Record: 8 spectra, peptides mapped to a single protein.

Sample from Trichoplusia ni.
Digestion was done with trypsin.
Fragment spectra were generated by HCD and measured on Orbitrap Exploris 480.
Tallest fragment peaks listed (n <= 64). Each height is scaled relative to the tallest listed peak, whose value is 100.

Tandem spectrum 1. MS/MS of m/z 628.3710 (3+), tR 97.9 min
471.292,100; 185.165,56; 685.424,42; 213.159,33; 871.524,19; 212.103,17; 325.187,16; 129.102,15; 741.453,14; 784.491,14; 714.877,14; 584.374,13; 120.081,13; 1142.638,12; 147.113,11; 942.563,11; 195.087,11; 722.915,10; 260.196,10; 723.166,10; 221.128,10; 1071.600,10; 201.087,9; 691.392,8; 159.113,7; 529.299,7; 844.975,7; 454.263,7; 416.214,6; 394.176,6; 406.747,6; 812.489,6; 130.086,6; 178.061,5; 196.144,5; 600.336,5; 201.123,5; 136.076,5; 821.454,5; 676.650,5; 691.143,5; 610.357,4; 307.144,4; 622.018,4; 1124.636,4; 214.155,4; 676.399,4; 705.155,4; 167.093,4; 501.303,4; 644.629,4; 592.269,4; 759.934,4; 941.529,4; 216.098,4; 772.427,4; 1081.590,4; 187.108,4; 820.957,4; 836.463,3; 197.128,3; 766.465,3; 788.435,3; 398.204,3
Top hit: VILSTNIAEASVTIPNIK, probability 90%
Interpreted peaks: y1 147.113 | y2 260.196 | y4 471.292 | y5 584.374 | y6 685.424 | y7 784.491 | y8 871.524 | y9 942.563 | y10 1071.600 | y11 1142.638 | b2 213.159 | b7 741.453 | b8 812.489 | b9 941.529 | y1-18 129.102 | y1-17 130.086 | y4-17 454.263 | y11-18 1124.636 | b6-18 610.357 | b11-18 1081.590 | a2 185.165 | int(SV-28) 159.113 | int(SV) 187.108 | int(AE) 201.087 | int(LS) 201.123 | int(PN) 212.103 | int(TN) 216.098 | int(IPN) 325.187 | int(LSTN) 416.214

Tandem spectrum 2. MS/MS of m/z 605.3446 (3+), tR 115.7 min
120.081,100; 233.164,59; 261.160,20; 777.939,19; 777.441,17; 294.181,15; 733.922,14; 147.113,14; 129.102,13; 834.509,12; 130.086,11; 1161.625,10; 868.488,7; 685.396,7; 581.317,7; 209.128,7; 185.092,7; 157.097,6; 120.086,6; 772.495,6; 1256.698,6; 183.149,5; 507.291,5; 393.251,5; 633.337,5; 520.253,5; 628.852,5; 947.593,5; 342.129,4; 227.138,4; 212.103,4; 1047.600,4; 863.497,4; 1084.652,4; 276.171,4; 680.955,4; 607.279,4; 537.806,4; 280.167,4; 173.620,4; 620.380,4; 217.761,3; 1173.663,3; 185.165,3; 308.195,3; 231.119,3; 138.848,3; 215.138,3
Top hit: FLSPLGDHITLLNVFK, probability 99%
Interpreted peaks: y1 147.113 | y2 294.181 | y3 393.251 | y4 507.291 | y5 620.380 | y7 834.509 | y8 947.593 | y9 1084.652 | y11 1256.698 | y11(2+) 628.852 | y12(2+) 685.396 | y13(2+) 733.922 | y14(2+) 777.441 | b2 261.160 | y1-18 129.102 | y1-17 130.086 | y2-18 276.171 | a2 233.164 | int(SP-28) 157.097 | int(SP) 185.092 | int(IT) 215.138 | int(PLGDH) 520.253 | int(PLGDHI) 633.337 | immonium F 120.081 | y14(2+)+i 777.939

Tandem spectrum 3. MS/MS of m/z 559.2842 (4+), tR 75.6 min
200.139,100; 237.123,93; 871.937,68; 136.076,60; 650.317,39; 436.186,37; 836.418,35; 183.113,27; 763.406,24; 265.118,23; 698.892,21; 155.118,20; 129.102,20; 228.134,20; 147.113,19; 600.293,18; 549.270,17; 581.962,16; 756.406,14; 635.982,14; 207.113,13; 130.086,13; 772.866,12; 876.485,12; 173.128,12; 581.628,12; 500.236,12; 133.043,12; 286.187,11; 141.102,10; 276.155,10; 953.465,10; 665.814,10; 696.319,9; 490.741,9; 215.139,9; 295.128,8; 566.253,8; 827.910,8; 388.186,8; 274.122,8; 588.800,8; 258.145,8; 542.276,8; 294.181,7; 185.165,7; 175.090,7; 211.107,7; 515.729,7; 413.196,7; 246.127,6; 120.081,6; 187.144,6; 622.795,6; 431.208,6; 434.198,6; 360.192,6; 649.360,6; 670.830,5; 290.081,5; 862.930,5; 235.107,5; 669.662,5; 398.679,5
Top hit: NLTYAC(cam)DVRHQLLTIC(cam)EK, probability 99%
Interpreted peaks: y1 147.113 | y2 276.155 | y3 436.186 | y4 549.270 | y5 650.317 | y6 763.406 | y7 876.485 | y10(2+) 649.360 | y11(2+) 698.892 | y12(2+) 756.406 | y13(2+) 836.418 | y14(2+) 871.937 | y14(3+) 581.628 | y15(2+) 953.465 | y15(3+) 635.982 | y16(3+) 669.662 | b2 228.134 | y1-18 129.102 | y1-17 130.086 | y2-18 258.145 | y13-17(2+) 827.910 | y14-18(2+) 862.930 | b2-17 211.107 | a2 200.139 | int(LT-28) 187.144 | int(YA-28) 207.113 | int(LT) 215.139 | int(YA) 235.107 | int(TY-28) 237.123 | int(IC(cam)-28) 246.127 | int(TY) 265.118 | int(IC(cam)) 274.122 | int(C(cam)E) 290.081 | immonium C(cam) 133.043 | immonium Y 136.076 | y14(3+)+i 581.962

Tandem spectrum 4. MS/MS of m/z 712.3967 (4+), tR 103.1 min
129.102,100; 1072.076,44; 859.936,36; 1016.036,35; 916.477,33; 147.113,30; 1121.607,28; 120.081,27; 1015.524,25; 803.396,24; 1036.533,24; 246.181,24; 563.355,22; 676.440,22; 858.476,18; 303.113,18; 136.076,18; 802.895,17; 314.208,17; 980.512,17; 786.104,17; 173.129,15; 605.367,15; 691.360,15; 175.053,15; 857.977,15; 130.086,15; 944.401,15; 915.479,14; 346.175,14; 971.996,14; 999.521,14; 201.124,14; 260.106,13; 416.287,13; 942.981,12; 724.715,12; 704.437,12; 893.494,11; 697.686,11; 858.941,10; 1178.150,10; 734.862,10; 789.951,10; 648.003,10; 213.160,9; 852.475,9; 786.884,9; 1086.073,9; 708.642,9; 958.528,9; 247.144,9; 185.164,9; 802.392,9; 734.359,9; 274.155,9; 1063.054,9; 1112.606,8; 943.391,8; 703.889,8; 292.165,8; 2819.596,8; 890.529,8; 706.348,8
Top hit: KYSIIVLDEAHERTISTDVLFGIVK, probability 99%
Interpreted peaks: y1 147.113 | y2 246.181 | y4 416.287 | y5 563.355 | y6 676.440 | y8 890.529 | y15(2+) 857.977 | y16(2+) 893.494 | y18(2+) 1015.524 | y19(2+) 1072.076 | y20(2+) 1121.607 | y21(2+) 1178.150 | y23(3+) 852.475 | b2 292.165 | b5 605.367 | b6 704.437 | b18(2+) 1036.533 | b18(3+) 691.360 | b19(2+) 1086.073 | y1-18 129.102 | y1-17 130.086 | y20-18(2+) 1112.606 | b2-18 274.155 | int(SI-28) 173.129 | int(IV-28) 185.164 | int(SI) 201.124 | int(IV) 213.160 | int(SII) 314.208 | immonium F 120.081 | immonium Y 136.076 | y15(2+)+i 858.476

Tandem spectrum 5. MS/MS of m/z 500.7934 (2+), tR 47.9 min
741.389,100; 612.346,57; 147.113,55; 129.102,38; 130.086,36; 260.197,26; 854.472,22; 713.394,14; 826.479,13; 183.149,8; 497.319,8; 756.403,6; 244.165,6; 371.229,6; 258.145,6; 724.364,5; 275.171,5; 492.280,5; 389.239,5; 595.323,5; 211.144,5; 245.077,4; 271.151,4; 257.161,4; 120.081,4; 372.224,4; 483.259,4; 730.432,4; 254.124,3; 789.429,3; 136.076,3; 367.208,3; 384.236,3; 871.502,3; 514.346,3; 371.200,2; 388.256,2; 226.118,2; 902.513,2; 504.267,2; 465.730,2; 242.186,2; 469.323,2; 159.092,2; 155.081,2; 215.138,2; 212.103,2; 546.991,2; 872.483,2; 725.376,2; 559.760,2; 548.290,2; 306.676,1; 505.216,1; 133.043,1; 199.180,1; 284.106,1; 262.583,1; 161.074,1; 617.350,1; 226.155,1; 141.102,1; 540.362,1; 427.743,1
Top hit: NRLIDEIK, probability 99%
Interpreted peaks: y1 147.113 | y2 260.197 | y3 389.239 | y4 504.267 | y5 617.350 | y6 730.432 | b2 271.151 | b3 384.236 | b4 497.319 | b5 612.346 | b5(2+) 306.676 | b6 741.389 | b6(2+) 371.200 | b7 854.472 | b7(2+) 427.743 | y1-18 129.102 | y1-17 130.086 | y2-18 242.186 | y3-18 371.229 | b2-17 254.124 | b3-17 367.208 | b5-17 595.323 | b6-17 724.364 | a4 469.323 | a6 713.394 | a7 826.479 | parent-17(2+) 492.280 | int(DE) 245.077

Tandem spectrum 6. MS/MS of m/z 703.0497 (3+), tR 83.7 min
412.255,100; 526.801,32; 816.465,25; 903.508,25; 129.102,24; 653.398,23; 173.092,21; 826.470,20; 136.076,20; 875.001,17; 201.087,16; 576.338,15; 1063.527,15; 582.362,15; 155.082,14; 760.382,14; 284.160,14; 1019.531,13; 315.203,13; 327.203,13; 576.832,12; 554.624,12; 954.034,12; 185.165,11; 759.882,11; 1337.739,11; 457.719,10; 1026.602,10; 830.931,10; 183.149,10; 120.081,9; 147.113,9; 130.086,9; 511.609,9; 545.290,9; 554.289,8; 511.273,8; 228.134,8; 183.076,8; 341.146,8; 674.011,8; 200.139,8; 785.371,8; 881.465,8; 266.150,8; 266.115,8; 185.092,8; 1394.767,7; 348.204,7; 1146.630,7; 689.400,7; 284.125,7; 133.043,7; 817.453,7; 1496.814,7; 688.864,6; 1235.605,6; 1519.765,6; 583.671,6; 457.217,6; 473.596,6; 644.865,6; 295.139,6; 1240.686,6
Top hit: EATGPPIRVC(cam)PLYAGLPPAK, probability 99%
Interpreted peaks: y1 147.113 | y3 315.203 | y4 412.255 | y6 582.362 | y7 653.398 | y7(2+) 327.203 | y8 816.465 | y10 1026.602 | y15(2+) 826.470 | y16(2+) 875.001 | y17(2+) 903.508 | y18(2+) 954.034 | b2 201.087 | y1-18 129.102 | y1-17 130.086 | y2-18 200.139 | b2-18 183.076 | b3-18 284.125 | b4-18 341.146 | b10-18 1063.527 | a2 173.092 | int(GP) 155.082 | int(PPA) 266.150 | immonium C(cam) 133.043 | immonium Y 136.076

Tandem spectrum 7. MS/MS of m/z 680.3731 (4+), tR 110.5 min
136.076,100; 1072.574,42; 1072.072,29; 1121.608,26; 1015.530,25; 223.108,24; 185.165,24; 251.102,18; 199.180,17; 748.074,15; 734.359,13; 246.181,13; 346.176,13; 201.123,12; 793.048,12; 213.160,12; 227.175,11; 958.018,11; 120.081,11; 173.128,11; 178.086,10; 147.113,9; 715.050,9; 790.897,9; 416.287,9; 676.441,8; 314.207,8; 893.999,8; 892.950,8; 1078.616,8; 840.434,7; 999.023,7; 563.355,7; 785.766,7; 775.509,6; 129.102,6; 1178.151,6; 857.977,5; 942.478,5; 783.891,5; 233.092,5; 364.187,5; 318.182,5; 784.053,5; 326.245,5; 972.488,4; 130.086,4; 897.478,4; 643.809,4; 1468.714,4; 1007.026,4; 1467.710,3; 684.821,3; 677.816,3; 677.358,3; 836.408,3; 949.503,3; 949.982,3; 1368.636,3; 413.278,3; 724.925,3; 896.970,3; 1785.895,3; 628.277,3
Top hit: YSIIVLDEAHERTISTDVLFGIVK, probability 99%
Interpreted peaks: y1 147.113 | y2 246.181 | y4 416.287 | y5 563.355 | y6 676.441 | y7 775.509 | y10 1078.616 | y13(2+) 724.925 | y15(2+) 857.977 | y17(2+) 958.018 | y18(2+) 1015.530 | y18(3+) 677.358 | y19(2+) 1072.072 | y19(3+) 715.050 | y20(2+) 1121.608 | y20(3+) 748.074 | y21(2+) 1178.151 | y21(3+) 785.766 | b2 251.102 | b3 364.187 | b17(2+) 972.488 | y1-18 129.102 | y1-17 130.086 | y17-17(2+) 949.503 | y18-17(2+) 1007.026 | b2-18 233.092 | b3-18 346.176 | a2 223.108 | int(SI-28) 173.128 | int(IV-28) 185.165 | int(II-28) 199.180 | int(SI) 201.123 | int(IV) 213.160 | int(II) 227.175 | int(SII) 314.207 | int(LFG) 318.182 | int(IIV) 326.245 | int(SIIV) 413.278 | immonium F 120.081 | immonium Y 136.076 | y19(2+)+i 1072.574

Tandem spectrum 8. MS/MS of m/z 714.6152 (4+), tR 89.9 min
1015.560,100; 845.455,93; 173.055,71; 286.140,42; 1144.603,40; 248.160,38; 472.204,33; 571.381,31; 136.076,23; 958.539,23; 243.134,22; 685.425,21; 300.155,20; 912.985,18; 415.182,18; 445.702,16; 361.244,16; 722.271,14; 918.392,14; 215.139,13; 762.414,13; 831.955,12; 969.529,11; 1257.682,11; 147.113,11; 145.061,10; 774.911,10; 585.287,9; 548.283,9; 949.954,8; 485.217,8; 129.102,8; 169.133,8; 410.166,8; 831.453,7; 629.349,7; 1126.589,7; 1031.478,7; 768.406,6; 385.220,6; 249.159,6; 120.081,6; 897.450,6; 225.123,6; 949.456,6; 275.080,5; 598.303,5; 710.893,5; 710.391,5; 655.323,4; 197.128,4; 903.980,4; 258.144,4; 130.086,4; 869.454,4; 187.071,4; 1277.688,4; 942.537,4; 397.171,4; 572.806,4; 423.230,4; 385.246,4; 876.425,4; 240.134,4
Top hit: YFHNC(cam)PVIYLEGRTFPVTIYHTK, probability 99%
Interpreted peaks: y1 147.113 | y2 248.160 | y3 385.220 | y4 548.283 | y6 762.414 | y8 958.539 | y12(2+) 710.391 | y13(2+) 774.911 | y14(2+) 831.453 | y15(2+) 912.985 | y16(2+) 969.529 | b5 722.271 | b6(2+) 410.166 | b7 918.392 | b8 1031.478 | b15(2+) 949.456 | y1-18 129.102 | y1-17 130.086 | y15-18(2+) 903.980 | int(LEG) 300.155 | immonium F 120.081 | immonium Y 136.076 | y12(2+)+i 710.893 | y14(2+)+i 831.955 | b15(2+)+i 949.954

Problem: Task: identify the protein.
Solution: RNA helicase (LOC113501367, A0A7E5WDN9).

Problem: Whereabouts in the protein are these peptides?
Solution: NRLIDEIK (85-92), KYSIIVLDEAHERTISTDVLFGIVK (191-215), YSIIVLDEAHERTISTDVLFGIVK (192-215), YFHNCPVIYLEGRTFPVTIYHTK (246-268), EATGPPIRVCPLYAGLPPAK (318-337), VILSTNIAEASVTIPNIK (352-369), FLSPLGDHITLLNVFK (552-567), NLTYACDVRHQLLTICEK (588-605).

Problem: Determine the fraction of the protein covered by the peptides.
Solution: Sequence coverage: 128/715 residues, 18%.